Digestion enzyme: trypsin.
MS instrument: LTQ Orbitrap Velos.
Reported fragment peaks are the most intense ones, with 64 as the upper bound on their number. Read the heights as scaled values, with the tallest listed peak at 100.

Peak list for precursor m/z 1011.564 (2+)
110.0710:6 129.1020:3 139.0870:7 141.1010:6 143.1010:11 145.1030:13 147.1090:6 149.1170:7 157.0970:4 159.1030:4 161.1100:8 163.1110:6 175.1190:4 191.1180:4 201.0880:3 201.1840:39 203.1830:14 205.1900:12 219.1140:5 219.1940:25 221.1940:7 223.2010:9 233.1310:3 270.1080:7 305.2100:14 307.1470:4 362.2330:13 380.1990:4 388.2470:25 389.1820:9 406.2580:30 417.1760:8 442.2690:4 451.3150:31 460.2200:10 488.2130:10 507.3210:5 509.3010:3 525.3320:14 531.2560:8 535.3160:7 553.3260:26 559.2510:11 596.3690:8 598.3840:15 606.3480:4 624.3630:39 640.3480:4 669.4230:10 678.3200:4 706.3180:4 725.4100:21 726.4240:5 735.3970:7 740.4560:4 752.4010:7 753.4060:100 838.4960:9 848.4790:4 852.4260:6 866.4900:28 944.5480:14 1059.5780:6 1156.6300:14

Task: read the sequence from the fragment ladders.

The precursor, m/z 1011.564 with charge state 2+, has neutral mass 2021.113 Da.

y series, read from the C-terminus, starting from water plus a proton (19.018):
y1 451.3150: +432.2972 = K(+304.21)
y2 598.3840: +147.0690 = F
y3 669.4230: +71.0390 = A
y4 740.4560: +71.0330 = A
y6 944.5480: +204.0920 = a mass that would fit F + G
y7 1059.5780: +115.0300 = a gap consistent with D
y8 1156.6300: +97.0520 = P
MH+ minus the last y ion: 865.49 = a gap, left open

In the b series, reading runs from the N-terminus and begins at a proton (1.007):
b1 406.2580: +405.2507 = T with the terminal +304.21
b2 553.3260: +147.0680 = F
b3 624.3630: +71.0370 = A
b4 753.4060: +129.0430 = E
b5 866.4900: +113.0840 = L/I

That gives (+304.21)-TFAELP[gap 115.0300][gap 204.0920]AAFK(+304.21); these steps do not settle the rest. L is written for L/I.

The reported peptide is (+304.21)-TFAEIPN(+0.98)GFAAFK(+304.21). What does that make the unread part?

The gap of 115.0300 is N(+0.98), calculated 115.027.
The gap of 204.0920 is GF, calculated 204.090.
The whole peptide comes to 2021.108 Da, against 2021.113 measured.

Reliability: high
Interpreted peaks: 191.1180 -> internal FA-CO; 201.0880 -> internal AE; 219.1140 -> internal FA; 270.1080 -> internal PN(+0.98)G; 305.2100 -> whole tag; 406.2580 -> b1; 417.1760 -> internal PN(+0.98)GF; 451.3150 -> y1; 488.2130 -> internal PN(+0.98)GFA; 525.3320 -> a2; 535.3160 -> b2-H2O; 553.3260 -> b2; 559.2510 -> internal PN(+0.98)GFAA; 596.3690 -> a3; 598.3840 -> y2; 606.3480 -> b3-H2O; 624.3630 -> b3; 669.4230 -> y3; 725.4100 -> a4; 735.3970 -> y11++; 740.4560 -> y4; 753.4060 -> b4; 838.4960 -> a5; 848.4790 -> b5-H2O; 866.4900 -> b5; 944.5480 -> y6; 1059.5780 -> y7; 1156.6300 -> y8